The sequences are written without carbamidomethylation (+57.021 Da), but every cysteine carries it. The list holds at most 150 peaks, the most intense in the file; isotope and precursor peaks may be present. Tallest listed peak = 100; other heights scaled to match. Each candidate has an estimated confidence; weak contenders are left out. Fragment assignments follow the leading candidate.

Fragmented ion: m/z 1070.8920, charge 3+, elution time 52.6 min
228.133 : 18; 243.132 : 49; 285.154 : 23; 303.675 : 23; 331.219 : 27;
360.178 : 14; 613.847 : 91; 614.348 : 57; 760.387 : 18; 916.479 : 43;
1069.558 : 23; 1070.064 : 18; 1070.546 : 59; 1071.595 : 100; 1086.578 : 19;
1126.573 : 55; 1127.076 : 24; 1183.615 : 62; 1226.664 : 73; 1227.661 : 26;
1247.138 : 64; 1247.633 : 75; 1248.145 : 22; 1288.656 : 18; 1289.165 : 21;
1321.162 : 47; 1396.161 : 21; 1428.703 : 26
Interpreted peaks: 228.133 (internal LN), 243.132 (b2), 285.154 (internal LNG), 331.219 (y2), 613.847 (y11²⁺), 614.348 (y11²⁺ M+1), 1126.573 (y21²⁺), 1127.076 (y21²⁺ M+1), 1226.664 (y11), 1227.661 (y11 M+1), 1247.138 (y24²⁺), 1247.633 (y24²⁺ M+1), 1248.145 (y24²⁺ M+2), 1428.703 (b14)
Top hit: ELLSQM[+15.9949]GALNGAVQEQLADPASAILDIDRR [60%]
Observed mass: 3209.654 Da

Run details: Organism(s): Burkholderia sp. H5.7(2011). The sample: strain: SRS-46; genome: SAMN08567954; material: cells; treatment: uranyl nitrate; dose: 1000 µM uranium; time: 1 day; medium: 4 M medium with 0.04% yeast extract. Proteins were digested with trypsin. Acquired on Q Exactive.